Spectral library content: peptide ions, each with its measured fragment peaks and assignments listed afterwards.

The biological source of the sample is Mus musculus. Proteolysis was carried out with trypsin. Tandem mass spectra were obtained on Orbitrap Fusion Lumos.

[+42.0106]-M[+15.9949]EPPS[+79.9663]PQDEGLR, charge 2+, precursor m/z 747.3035
#1 167.081  16
#2 173.149  7
#3 175.119  20 [y1]
#4 176.159  8
#5 181.097  9
#6 190.053  64 [b1]
#7 195.076  5
#8 195.113  5 [int(PP)]
#9 199.108  7 [int(EP-CO)]
#10 209.092  10 [int(EP-H2O)]
#11 227.103  7 [int(EP)]
#12 230.170  26
#13 255.097  16 [b2-CH4SO]
#14 264.134  13
#15 265.058  5 [int(PS[+79.9663])]
#16 273.212  27
#17 291.223  37
#18 295.140  8
#19 319.096  12 [b2]
#20 323.135  6
#21 331.218  5
#22 340.197  5
#23 345.224  21 [y3]
#24 359.213  8
#25 362.111  23 [int(PPS[+79.9663])]
#26 371.189  42
#27 376.276  18
#28 407.706  18 [y7^2]
#29 442.217  46 [y8-H3PO4^2]
#30 456.215  6
#31 456.256  6 [y4-H2O]
#32 460.260  10
#33 474.267  43 [y4]
#34 490.743  12 [y9-H3PO4^2]
#35 539.270  40 [y10-H3PO4^2]
#36 539.732  14 [y9^2]
#37 548.275  18
#38 567.263  8
#39 568.266  28
#40 579.252  5 [y10-H2O^2]
#41 588.258  71 [y10^2]
#42 589.294  26 [y5]
#43 594.786  10
#44 601.288  7
#45 619.298  16
#46 649.386  13
#47 657.311  6
#48 700.325  7 [y6-NH3]
#49 702.250  9 [int(PPS[+79.9663]PQD)]
#50 717.352  16 [y6]
#51 729.338  5
#52 814.405  86 [y7]
#53 830.408  5
#54 831.411  6
#55 883.426  27 [y8-H3PO4]
#56 901.441  7
#57 911.421  45
#58 962.469  5
#59 980.478  100 [y9-H3PO4]
#60 998.489  6
#61 1047.521  25
#62 1077.531  26 [y10-H3PO4]
#63 1188.562  13
#64 1206.573  7 [y11-H3PO4]
Chance of being right: 99%

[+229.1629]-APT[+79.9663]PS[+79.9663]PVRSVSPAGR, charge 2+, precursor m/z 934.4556
#1 175.119  8 [y1]
#2 178.326  8
#3 230.170  37 [tag ion]
#4 248.181  5
#5 273.212  14 [a1]
#6 301.207  36 [b1]
#7 340.199  3
#8 376.275  4
#9 400.230  8 [y4]
#10 481.297  42 [b3-H3PO4]
#11 487.261  3 [y5]
#12 499.308  8
#13 513.298  3 [y10^2]
#14 561.804  4
#15 586.329  3 [y6]
#16 587.327  4
#17 596.333  21 [y12-H3PO4^2]
#18 647.371  4
#19 651.849  9
#20 655.353  3 [y7-H2O]
#21 665.381  6
#22 673.362  6 [y7]
#23 686.378  18
#24 695.384  9
#25 700.839  5
#26 703.419  3
#27 735.364  4 [y14-H3PO4^2]
#28 744.374  3
#29 745.349  4 [b5-H3PO4]
#30 758.427  6
#31 806.463  7
#32 807.414  3
#33 814.460  3
#34 815.466  32
#35 822.482  4
#36 824.474  10
#37 827.473  8
#38 827.965  18
#39 834.494  5
#40 836.477  100
#41 843.496  4
#42 845.483  80
#43 854.488  5
#44 864.456  4
#45 869.480  3
#46 876.957  3
#47 885.466  29 [precursor-H3PO4^2]
#48 894.467  3
#49 894.529  4
#50 912.472  3
#51 1008.559  3 [y10-NH3]
#52 1025.585  10 [y10]
#53 1035.555  4
#54 1131.625  5
#55 1149.635  12
#56 1174.632  4
#57 1191.659  16 [y12-H3PO4]
#58 1329.729  5
#59 1354.716  3
#60 1371.746  5
#61 1389.732  3
#62 1482.800  3
#63 1545.825  4
#64 1631.813  3
Chance of being right: 99%

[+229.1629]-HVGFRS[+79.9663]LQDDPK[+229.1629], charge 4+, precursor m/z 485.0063
#1 170.121  7
#2 173.150  3
#3 178.326  3
#4 184.118  6 [b1^2]
#5 230.170  38 [tag ion]
#6 237.168  40 [y2^2]
#7 248.181  3
#8 262.163  4 [b3^2]
#9 277.163  10
#10 299.175  7
#11 327.538  4
#12 330.271  3
#13 331.834  3 [b6^3]
#14 336.870  3
#15 339.234  7 [a1]
#16 367.229  41 [b1]
#17 370.224  4
#18 375.204  3
#19 375.273  3
#20 376.276  61 [y1]
#21 379.556  3
#22 386.260  2
#23 412.221  4
#24 413.748  9 [b5^2]
#25 417.898  3
#26 439.746  3
#27 448.259  31 [b6-H3PO4^2]
#28 466.298  5 [b2]
#29 472.326  3
#30 473.329  100 [y2]
#31 482.290  3
#32 490.804  11
#33 504.801  23 [b7-H3PO4^2]
#34 513.314  12
#35 517.282  3
#36 522.319  3
#37 523.319  4 [b3]
#38 553.321  4
#39 554.833  4
#40 562.303  8
#41 568.830  9 [b8-H3PO4^2]
#42 577.837  3
#43 588.355  3 [y3]
#44 591.843  3
#45 592.092  6
#46 592.342  5
#47 596.595  3
#48 616.588  3
#49 617.340  3
#50 617.834  7
#51 626.344  17 [b9-H3PO4^2]
#52 635.350  8
#53 647.869  7
#54 648.369  7
#55 649.874  6
#56 666.820  3 [b9-NH3^2]
#57 670.387  3 [b4]
#58 674.851  3
#59 675.337  8 [b9^2]
#60 683.857  17 [b10-H3PO4^2]
#61 692.862  7
#62 732.846  3 [b10^2]
#63 884.386  3
#64 901.415  4
Chance of being right: 99%

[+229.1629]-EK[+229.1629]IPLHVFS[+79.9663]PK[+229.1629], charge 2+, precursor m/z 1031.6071
#1 102.055  2 [imm(E)]
#2 110.071  6 [imm(H)]
#3 138.055  2
#4 173.149  2
#5 175.119  3
#6 176.159  3
#7 178.323  26
#8 188.159  3
#9 199.107  2
#10 227.103  2
#11 230.170  39 [tag ion]
#12 231.097  2
#13 241.082  4
#14 248.181  13
#15 259.092  3
#16 313.244  2
#17 331.217  2 [a1]
#18 356.146  2
#19 359.213  3 [b1]
#20 376.276  13 [y1]
#21 473.329  34 [y2]
#22 475.343  2
#23 542.351  3 [y3-H3PO4]
#24 555.619  2
#25 575.382  2
#26 588.879  4 [b6^2]
#27 638.914  3
#28 688.475  5 [a2]
#29 689.418  11 [y4-H3PO4]
#30 701.946  2
#31 716.471  15 [b2]
#32 726.483  2
#33 746.959  3
#34 788.487  4 [y5-H3PO4]
#35 801.560  8 [a3]
#36 804.017  2
#37 819.425  2
#38 829.555  15 [b3]
#39 904.055  2
#40 906.062  2
#41 925.545  3 [y6-H3PO4]
#42 926.548  3 [y6-H3PO4+i]
#43 969.121  5
#44 974.114  5
#45 983.119  100
#46 992.125  17
#47 1011.699  3 [a5]
#48 1027.070  7
#49 1039.691  5 [b5]
#50 1040.693  5 [b5+i]
#51 1135.682  7 [y8-H3PO4]
#52 1136.685  9 [y8-H3PO4+i]
#53 1140.116  3
#54 1148.756  2 [a6]
#55 1149.756  3
#56 1176.751  6 [b6]
#57 1177.753  9
#58 1275.818  2 [b7]
#59 1276.821  4
#60 1423.888  2
#61 1491.905  3 [b9-H3PO4]
#62 1492.910  9
#63 1807.099  2
#64 1810.109  2
Chance of being right: 99%

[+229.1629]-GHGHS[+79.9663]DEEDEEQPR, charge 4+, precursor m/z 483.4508
#1 102.055  28 [imm(E)]
#2 110.071  11 [imm(H)]
#3 175.119  42 [y1]
#4 178.325  23
#5 230.170  9 [tag ion]
#6 240.097  8
#7 241.082  14
#8 245.076  8 [int(DE)]
#9 255.145  28 [y2-NH3]
#10 268.131  8
#11 272.172  100 [y2]
#12 280.868  57
#13 287.192  10 [b1]
#14 295.671  47
#15 300.790  9 [b6^3]
#16 308.862  43
#17 309.669  24 [b4^2]
#18 335.806  8
#19 344.179  28 [b5-H3PO4^2]
#20 365.701  13
#21 375.810  10
#22 383.204  23 [y3-NH3]
#23 392.688  12
#24 396.255  13 [a2]
#25 400.230  47 [y3]
#26 401.693  99 [b6-H3PO4^2]
#27 410.698  14
#28 420.808  19
#29 424.250  22 [b2]
#30 426.256  27
#31 427.737  9
#32 434.769  47
#33 437.732  23
#34 437.775  9
#35 447.756  14
#36 450.681  30 [b6^2]
#37 452.217  26
#38 455.283  17
#39 455.746  23
#40 457.209  10
#41 465.763  22
#42 465.806  10
#43 466.214  47 [b7-H3PO4^2]
#44 481.271  28 [b3]
#45 501.206  11
#46 511.262  21 [y4-H2O]
#47 515.202  27 [b7^2]
#48 516.738  8
#49 528.325  17
#50 529.272  53 [y4]
#51 530.736  35 [b8-H3PO4^2]
#52 579.243  22
#53 588.249  69 [b9-H3PO4^2]
#54 590.335  8 [a4]
#55 618.330  20 [b4]
#56 622.294  8
#57 637.237  26 [b9^2]
#58 640.304  17 [y5-H2O]
#59 647.390  8
#60 652.771  14 [b10-H3PO4^2]
#61 658.315  18 [y5]
#62 667.388  12
#63 675.901  67
#64 773.341  16 [y6]
Chance of being right: 99%

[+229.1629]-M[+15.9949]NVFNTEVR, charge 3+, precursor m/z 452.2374
#1 110.071  7
#2 120.081  61 [imm(F)]
#3 123.080  8
#4 139.086  5
#5 141.102  7
#6 143.110  9
#7 158.092  8 [y1-NH3]
#8 167.081  7
#9 169.097  5
#10 175.119  30 [y1]
#11 178.324  33
#12 189.106  6
#13 191.618  7
#14 212.139  6
#15 214.612  14
#16 221.103  5
#17 223.617  8
#18 230.170  38 [tag ion]
#19 236.139  8
#20 241.152  47
#21 257.161  11 [y2-NH3]
#22 262.118  6 [int(FN)]
#23 273.151  42
#24 274.187  36 [y2]
#25 278.147  5
#26 281.664  12
#27 285.212  4
#28 287.191  8
#29 313.207  10
#30 330.234  5
#31 333.192  6
#32 352.198  14
#33 368.192  5
#34 369.224  9
#35 372.280  10
#36 376.276  9
#37 377.205  33 [b1]
#38 395.244  17
#39 399.255  12
#40 400.275  14
#41 403.229  8 [y3]
#42 416.843  5
#43 417.034  8
#44 427.250  30 [b2-CH4SO]
#45 429.301  6
#46 440.261  7
#47 457.297  100
#48 463.253  14 [a2]
#49 491.248  87 [b2]
#50 498.324  12
#51 504.277  15 [y4]
#52 526.318  17 [b3-CH4SO]
#53 537.314  37
#54 554.349  10
#55 562.322  15 [a3]
#56 570.381  6
#57 590.317  30 [b3]
#58 600.309  9 [y5-H2O]
#59 601.295  12 [y5-NH3]
#60 618.320  44 [y5]
#61 747.378  5 [y6-H2O]
#62 748.363  10 [y6-NH3]
#63 765.388  39 [y6]
#64 800.441  16
Chance of being right: 99%